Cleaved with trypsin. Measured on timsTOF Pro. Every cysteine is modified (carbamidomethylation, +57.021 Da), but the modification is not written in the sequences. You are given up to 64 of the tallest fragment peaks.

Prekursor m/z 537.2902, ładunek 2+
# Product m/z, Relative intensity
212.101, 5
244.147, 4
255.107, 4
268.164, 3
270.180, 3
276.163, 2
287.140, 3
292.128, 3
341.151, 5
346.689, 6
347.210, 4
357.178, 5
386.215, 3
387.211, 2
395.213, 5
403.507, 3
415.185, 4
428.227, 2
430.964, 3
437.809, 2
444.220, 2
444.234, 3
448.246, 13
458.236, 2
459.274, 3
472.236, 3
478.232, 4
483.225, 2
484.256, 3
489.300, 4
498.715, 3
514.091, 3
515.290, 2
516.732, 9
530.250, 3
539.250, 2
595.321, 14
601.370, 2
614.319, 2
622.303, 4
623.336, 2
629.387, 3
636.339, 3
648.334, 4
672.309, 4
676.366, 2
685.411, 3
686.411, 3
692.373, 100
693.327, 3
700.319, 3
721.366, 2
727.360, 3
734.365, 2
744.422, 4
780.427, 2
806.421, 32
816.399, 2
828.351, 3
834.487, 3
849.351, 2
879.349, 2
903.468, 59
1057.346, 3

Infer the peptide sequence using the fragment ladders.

From precursor m/z 537.2902 and charge 2+, the neutral mass comes to 1072.566 Da.

y series, C-terminal end first, starting from the mass of water plus a proton (19.018):
y2 276.163: +257.145 = maybe E + K, or R + T; order not shown
y3 347.210: +71.047 = A
y4 448.246: +101.036 = T
y5 595.321: +147.075 = F
y6 692.373: +97.052 = P
y7 806.421: +114.048 = N
y8 903.468: +97.047 = P
From the final y ion to the full peptide (MH+): 170.11 = maybe A + V, or G + L/I; order not shown

That gives [170.11]PNPFTA[257.145]; these steps do not settle the rest.

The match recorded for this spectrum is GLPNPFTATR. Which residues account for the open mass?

170.11 = GL (calculated 170.106)
257.145 = TR (calculated 257.149)
Its calculated mass is 1072.567 Da, and the precursor gives 1072.566.

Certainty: confident
Fragment annotation: 692.373 (y6), 903.468 (y8), 806.421 (y7), 595.321 (y5), 448.246 (y4), 346.689 (y6^2+), 212.101 (internal PN), 347.210 (y3), 268.164 (b3), 276.163 (y2)